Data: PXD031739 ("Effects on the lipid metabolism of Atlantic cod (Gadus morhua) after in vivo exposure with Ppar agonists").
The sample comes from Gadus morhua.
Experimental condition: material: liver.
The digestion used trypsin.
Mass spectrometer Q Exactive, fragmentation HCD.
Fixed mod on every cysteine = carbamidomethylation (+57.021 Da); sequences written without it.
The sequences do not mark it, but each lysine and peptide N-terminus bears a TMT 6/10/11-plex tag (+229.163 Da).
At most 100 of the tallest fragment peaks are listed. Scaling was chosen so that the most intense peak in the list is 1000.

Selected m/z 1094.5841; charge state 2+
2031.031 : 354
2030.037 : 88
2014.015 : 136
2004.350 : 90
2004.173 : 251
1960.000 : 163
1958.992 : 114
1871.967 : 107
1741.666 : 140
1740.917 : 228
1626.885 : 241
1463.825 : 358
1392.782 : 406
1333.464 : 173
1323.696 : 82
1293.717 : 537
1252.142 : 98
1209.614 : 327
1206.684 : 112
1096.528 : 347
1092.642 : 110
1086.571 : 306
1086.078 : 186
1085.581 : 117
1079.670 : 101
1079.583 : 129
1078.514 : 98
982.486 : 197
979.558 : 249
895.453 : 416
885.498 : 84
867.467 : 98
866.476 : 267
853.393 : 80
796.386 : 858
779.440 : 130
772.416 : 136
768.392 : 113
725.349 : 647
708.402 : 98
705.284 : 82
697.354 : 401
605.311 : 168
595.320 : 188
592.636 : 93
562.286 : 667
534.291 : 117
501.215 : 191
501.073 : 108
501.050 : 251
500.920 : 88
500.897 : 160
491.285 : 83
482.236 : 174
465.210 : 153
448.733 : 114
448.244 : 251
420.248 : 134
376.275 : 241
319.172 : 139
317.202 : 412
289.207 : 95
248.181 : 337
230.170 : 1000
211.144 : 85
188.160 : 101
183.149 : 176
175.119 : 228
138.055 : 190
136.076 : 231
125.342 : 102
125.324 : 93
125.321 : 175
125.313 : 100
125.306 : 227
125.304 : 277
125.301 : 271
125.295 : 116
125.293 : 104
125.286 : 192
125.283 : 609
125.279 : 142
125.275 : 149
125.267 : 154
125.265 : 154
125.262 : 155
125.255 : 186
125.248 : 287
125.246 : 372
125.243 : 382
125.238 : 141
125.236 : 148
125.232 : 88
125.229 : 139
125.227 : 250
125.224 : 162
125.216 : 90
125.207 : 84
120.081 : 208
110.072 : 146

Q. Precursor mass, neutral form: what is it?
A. The value is 2187.154 Da, the product of (m/z − 1.00728) and 2.

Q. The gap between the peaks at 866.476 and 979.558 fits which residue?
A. Gap 113.082: leucine or isoleucine (L/I), residue mass 113.084.

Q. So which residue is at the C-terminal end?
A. Arginine, i.e. R.

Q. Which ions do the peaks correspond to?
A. y1 175.119 | y3 319.172 | y4 482.236 | y5 595.320 | y6 708.402 | y7 779.440 | y8 866.476 | y9 979.558 | y10 1092.642 | y11 1206.684 | y12 1293.717 | y13 1392.782 | y14 1463.825 | y15 1626.885 | y16 1740.917 | y17 1871.967 | b1 317.202 | b2 448.244 | b3 562.286 | b4 725.349 | b5 796.386 | b6 895.453 | b7 982.486 | b8 1096.528 | b9 1209.614 | y4-NH3 465.210 | b8-H2O 1078.514 | a1 289.207 | a2 420.248 | a3 534.291 | a4 697.354 | a5 768.392 | precursor-H2O 2+ 1085.581 | precursor-NH3 2+ 1086.078 | immonium Y 136.076 | cleaved tag 230.170 | precursor-NH3 2+ isotope 1086.571

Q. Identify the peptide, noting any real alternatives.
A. SMNYAVSNIISAIIYGSR (very strong, 99%)